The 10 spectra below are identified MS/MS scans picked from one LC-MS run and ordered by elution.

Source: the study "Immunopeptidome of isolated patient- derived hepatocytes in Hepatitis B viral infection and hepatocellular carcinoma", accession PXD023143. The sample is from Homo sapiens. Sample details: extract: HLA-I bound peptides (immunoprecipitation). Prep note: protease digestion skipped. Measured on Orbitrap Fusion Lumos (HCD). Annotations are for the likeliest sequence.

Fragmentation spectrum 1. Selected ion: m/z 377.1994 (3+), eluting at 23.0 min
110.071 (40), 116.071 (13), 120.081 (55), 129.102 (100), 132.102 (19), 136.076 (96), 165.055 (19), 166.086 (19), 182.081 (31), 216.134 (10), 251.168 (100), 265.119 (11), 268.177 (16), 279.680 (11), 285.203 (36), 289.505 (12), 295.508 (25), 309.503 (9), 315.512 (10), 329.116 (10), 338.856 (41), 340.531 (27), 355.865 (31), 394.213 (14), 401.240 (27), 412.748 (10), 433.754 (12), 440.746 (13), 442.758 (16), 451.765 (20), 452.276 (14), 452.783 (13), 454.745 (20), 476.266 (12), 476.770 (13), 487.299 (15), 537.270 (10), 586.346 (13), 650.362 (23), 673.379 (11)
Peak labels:
m/z 120.081: Imm-F
m/z 136.076: Imm-Y
m/z 182.081: y1
m/z 265.119: y2-CH4SO
m/z 268.177: b2-NH3
m/z 285.203: b2
m/z 329.116: y2
m/z 355.865: prec-CH4SO+++
m/z 401.240: b7++
m/z 537.270: y5-CH4SO
m/z 586.346: b5
m/z 673.379: b6
Possible peptides:
  RKPFGSKM(ox)Y, very high, 99%
Monoisotopic mass: 1128.5750 Da
Precursor mass error: +1.2 ppm
Matched intensity: 35%
Protein's organism: Homo sapiens

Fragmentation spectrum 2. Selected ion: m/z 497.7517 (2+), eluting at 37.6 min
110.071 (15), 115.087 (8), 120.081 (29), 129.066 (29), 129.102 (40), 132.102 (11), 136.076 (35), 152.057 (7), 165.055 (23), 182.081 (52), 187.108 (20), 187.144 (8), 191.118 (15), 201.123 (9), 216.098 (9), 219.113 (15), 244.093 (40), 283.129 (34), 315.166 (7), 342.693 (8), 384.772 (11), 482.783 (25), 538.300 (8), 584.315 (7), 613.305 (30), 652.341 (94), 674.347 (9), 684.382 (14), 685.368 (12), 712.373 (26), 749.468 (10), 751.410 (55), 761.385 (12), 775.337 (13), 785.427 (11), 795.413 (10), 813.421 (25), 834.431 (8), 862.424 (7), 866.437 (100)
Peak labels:
m/z 129.066: b2
m/z 136.076: Imm-Y
m/z 182.081: y1
m/z 201.123: internal VT
m/z 216.098: a3
m/z 244.093: b3
m/z 283.129: y2
m/z 538.300: y4
m/z 613.305: b6
m/z 652.341: y5
m/z 684.382: a7
m/z 712.373: b7
m/z 751.410: y6
m/z 785.427: a8
m/z 795.413: b8-H2O
m/z 813.421: b8
m/z 866.437: y7
Possible peptides:
  GADVNRVTY, very high, 99%
Monoisotopic mass: 993.4880 Da
Precursor mass error: +0.9 ppm
Matched intensity: 64%
Protein's organism: Homo sapiens

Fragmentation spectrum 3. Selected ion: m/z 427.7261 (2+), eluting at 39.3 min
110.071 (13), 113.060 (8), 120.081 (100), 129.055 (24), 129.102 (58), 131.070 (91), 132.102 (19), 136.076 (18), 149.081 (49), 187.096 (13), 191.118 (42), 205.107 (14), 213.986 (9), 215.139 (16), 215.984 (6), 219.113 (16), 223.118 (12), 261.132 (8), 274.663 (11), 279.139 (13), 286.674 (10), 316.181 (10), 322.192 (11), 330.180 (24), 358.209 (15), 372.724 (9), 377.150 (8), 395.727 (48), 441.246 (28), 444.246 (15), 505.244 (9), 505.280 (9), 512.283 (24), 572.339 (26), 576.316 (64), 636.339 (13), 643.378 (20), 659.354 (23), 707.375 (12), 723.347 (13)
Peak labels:
m/z 120.081: Imm-F
m/z 132.102: y1
m/z 191.118: a2
m/z 215.139: y2-CH4SO
m/z 219.113: b2
m/z 279.139: y2
m/z 330.180: b3-NH3
m/z 358.209: internal AKSA
m/z 377.150: internal SAAM(ox)
m/z 395.727: prec-CH4SO++
m/z 444.246: y5-CH4SO
m/z 505.280: b5
m/z 572.339: y6-CH4SO
m/z 576.316: b6
m/z 636.339: y6
m/z 643.378: y7-CH4SO
m/z 659.354: b7-CH4SO
m/z 707.375: y7
m/z 723.347: b7
Possible peptides:
  FAKSAAM(ox)L, very high, 99%
Monoisotopic mass: 853.4368 Da
Precursor mass error: +1.0 ppm
Matched intensity: 53%
Protein's organism: Homo sapiens

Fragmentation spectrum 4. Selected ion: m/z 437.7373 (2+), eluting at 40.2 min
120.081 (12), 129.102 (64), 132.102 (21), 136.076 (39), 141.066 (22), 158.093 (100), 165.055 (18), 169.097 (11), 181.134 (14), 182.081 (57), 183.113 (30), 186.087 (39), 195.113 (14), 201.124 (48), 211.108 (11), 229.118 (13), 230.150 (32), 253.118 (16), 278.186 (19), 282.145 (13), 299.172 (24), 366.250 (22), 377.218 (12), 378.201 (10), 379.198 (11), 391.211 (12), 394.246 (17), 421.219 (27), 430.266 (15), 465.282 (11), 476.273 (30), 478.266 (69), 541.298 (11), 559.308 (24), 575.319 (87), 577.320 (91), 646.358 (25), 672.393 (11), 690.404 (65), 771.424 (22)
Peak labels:
m/z 136.076: Imm-Y
m/z 182.081: y1
m/z 201.124: a2
m/z 211.108: b2-H2O
m/z 229.118: b2
m/z 253.118: y2
m/z 282.145: b3-H2O
m/z 379.198: b4-H2O
m/z 394.246: internal APPK
m/z 478.266: y4
m/z 575.319: y5
m/z 646.358: y6
Possible peptides:
  EVAPPKAY, very high, 99%
Monoisotopic mass: 873.4596 Da
Precursor mass error: +0.5 ppm
Matched intensity: 34%
Protein's organism: Homo sapiens

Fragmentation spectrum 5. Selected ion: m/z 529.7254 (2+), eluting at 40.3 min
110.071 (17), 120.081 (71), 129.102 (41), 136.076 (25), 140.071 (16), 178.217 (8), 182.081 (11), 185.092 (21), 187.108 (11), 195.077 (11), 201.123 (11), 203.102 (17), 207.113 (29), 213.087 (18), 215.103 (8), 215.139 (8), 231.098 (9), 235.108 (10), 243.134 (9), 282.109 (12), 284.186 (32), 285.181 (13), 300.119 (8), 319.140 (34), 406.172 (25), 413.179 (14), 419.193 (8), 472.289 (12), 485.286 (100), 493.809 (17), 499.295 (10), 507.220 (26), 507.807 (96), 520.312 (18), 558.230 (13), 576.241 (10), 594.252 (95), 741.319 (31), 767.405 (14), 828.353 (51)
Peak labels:
m/z 110.071: Imm-H
m/z 120.081: Imm-F
m/z 136.076: Imm-Y
m/z 182.081: y1
m/z 203.102: a2
m/z 207.113: internal SF-CO
m/z 213.087: b2-H2O
m/z 231.098: b2
m/z 235.108: internal SF
m/z 300.119: b3-H2O
m/z 319.140: y2
m/z 406.172: y3
m/z 413.179: internal STSH
m/z 507.220: y4
m/z 576.241: y5-H2O
m/z 594.252: y5
m/z 741.319: y6
m/z 828.353: y7
Possible peptides:
  ETSFSTSHY, very high, 99%
Monoisotopic mass: 1057.4353 Da
Precursor mass error: +0.9 ppm
Matched intensity: 51%
Protein's organism: Homo sapiens

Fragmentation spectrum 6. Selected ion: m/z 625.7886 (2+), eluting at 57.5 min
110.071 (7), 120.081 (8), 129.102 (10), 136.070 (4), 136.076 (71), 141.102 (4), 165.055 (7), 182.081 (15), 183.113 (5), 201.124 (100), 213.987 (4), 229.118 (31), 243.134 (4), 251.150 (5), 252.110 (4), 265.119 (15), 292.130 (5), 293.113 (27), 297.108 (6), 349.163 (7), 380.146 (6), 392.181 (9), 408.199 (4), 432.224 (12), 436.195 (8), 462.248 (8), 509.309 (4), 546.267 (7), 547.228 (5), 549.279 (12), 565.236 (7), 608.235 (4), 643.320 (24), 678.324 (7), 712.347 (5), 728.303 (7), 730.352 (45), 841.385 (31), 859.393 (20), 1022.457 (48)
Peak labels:
m/z 110.071: Imm-H
m/z 136.076: Imm-Y
m/z 182.081: y1
m/z 201.124: a2
m/z 229.118: b2
m/z 251.150: internal HL
m/z 252.110: internal NH
m/z 265.119: internal YE-CO
m/z 293.113: internal YE
m/z 349.163: internal PNH
m/z 380.146: internal YES
m/z 392.181: b3
m/z 432.224: y3
m/z 436.195: internal SPNH
m/z 462.248: internal PNHL
m/z 546.267: y4
m/z 643.320: y5
m/z 712.347: y6-H2O
m/z 730.352: y6
m/z 841.385: y7-H2O
m/z 859.393: y7
m/z 1022.457: y8
Possible peptides:
  DIYESPNHLY, very high, 99%
Monoisotopic mass: 1249.5615 Da
Precursor mass error: +0.9 ppm
Matched intensity: 83%
Protein's organism: Homo sapiens

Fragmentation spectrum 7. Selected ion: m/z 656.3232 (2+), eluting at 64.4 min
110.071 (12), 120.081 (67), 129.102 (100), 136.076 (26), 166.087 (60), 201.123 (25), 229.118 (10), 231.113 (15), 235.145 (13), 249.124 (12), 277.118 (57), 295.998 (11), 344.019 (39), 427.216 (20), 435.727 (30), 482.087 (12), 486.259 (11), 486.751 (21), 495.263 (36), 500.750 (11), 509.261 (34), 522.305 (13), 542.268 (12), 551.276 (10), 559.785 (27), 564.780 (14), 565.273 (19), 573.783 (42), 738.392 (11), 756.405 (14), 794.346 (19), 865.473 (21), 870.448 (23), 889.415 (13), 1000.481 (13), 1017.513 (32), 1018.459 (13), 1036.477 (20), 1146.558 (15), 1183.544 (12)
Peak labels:
m/z 110.071: Imm-H
m/z 120.081: Imm-F
m/z 166.087: y1
m/z 277.118: y2-H2O
m/z 427.216: b7-NH3++
m/z 435.727: b7++
m/z 500.750: b8-NH3++
m/z 509.261: b8++
m/z 564.780: b9-H2O++
m/z 565.273: b9-NH3++
m/z 573.783: b9++
m/z 738.392: b6-H2O
m/z 756.405: b6
m/z 794.346: y6
m/z 870.448: b7
m/z 1000.481: b8-NH3
m/z 1017.513: b8
m/z 1018.459: y8-H2O
m/z 1036.477: y8
m/z 1146.558: b9
m/z 1183.544: y9
Possible peptides:
  KFLEHTNFEF, very high, 99%
Monoisotopic mass: 1310.6295 Da
Precursor mass error: +1.8 ppm
Matched intensity: 56%
Protein's organism: Homo sapiens

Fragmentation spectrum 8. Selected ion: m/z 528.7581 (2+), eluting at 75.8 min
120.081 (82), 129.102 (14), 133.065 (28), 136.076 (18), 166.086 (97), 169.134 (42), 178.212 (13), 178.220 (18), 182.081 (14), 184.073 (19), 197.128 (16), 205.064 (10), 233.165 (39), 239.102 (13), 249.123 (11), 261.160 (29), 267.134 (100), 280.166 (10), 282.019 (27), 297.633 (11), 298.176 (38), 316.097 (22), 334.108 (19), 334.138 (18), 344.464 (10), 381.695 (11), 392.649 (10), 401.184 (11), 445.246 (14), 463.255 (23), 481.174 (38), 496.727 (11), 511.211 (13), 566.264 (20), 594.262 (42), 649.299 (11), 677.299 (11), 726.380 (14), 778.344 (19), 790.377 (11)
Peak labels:
m/z 120.081: Imm-F
m/z 166.086: y1
m/z 169.134: internal PV-CO
m/z 197.128: internal PV
m/z 205.064: internal GM(ox)
m/z 233.165: a2
m/z 249.123: y2-H2O
m/z 261.160: b2
m/z 267.134: y2
m/z 280.166: internal PVT-H2O
m/z 298.176: internal PVT
m/z 316.097: internal EGM(ox)-H2O
m/z 334.108: internal EGM(ox)
m/z 334.138: internal FEG
m/z 401.184: internal GM(ox)PV
m/z 445.246: y4-H2O
m/z 463.255: y4
m/z 481.174: internal FEGM(ox)
m/z 566.264: a5
m/z 594.262: b5
m/z 649.299: y6-H2O
m/z 726.380: b7-CH4SO
m/z 778.344: y7-H2O
m/z 790.377: b7
Possible peptides:
  IFEGM(ox)PVTF, very high, 99%
Monoisotopic mass: 1055.4998 Da
Precursor mass error: +1.8 ppm
Matched intensity: 75%
Protein's organism: Homo sapiens

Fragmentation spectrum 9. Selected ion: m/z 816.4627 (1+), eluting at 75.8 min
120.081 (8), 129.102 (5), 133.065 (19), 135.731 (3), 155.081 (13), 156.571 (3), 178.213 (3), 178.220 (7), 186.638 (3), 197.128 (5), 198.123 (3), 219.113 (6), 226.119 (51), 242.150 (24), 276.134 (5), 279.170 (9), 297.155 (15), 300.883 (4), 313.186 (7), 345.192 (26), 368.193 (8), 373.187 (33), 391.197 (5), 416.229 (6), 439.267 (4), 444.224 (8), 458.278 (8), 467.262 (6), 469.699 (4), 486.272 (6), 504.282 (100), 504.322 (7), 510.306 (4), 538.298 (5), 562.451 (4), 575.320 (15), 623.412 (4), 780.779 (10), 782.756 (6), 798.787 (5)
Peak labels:
m/z 120.081: Imm-F
m/z 226.119: internal APG
m/z 242.150: b3
m/z 276.134: internal GAF
m/z 279.170: y2
m/z 297.155: internal APGA
m/z 313.186: b4
m/z 373.187: internal PGAF
m/z 439.267: a6
m/z 467.262: b6
m/z 504.282: y5
m/z 510.306: a7
m/z 538.298: b7
m/z 575.320: y6
Possible peptides:
  AAVAPGAFL, very high, 99%
Monoisotopic mass: 815.4541 Da
Precursor mass error: +1.6 ppm
Matched intensity: 61%
Protein's organism: Homo sapiens

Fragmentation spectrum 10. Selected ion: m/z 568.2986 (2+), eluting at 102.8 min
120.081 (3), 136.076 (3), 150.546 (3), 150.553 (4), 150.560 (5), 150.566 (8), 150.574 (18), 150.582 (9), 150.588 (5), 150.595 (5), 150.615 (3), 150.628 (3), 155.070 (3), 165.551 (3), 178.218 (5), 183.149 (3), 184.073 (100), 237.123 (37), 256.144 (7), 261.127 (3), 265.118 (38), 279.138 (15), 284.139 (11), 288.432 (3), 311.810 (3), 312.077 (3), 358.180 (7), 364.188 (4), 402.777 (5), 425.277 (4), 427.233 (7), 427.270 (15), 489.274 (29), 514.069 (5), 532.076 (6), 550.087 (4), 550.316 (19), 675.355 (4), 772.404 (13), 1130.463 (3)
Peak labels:
m/z 136.076: Imm-Y
m/z 237.123: a2
m/z 261.127: y2-H2O
m/z 265.118: b2
m/z 279.138: y2
m/z 358.180: internal PLM(ox)
m/z 364.188: b3
m/z 425.277: y4-CH4SO
m/z 489.274: y4
m/z 675.355: y5
m/z 772.404: y6
Possible peptides:
  TYVPWPLM(ox)L, very high, 99%
Monoisotopic mass: 1134.5784 Da
Precursor mass error: +3.8 ppm
Matched intensity: 37%
Protein's organism: Homo sapiens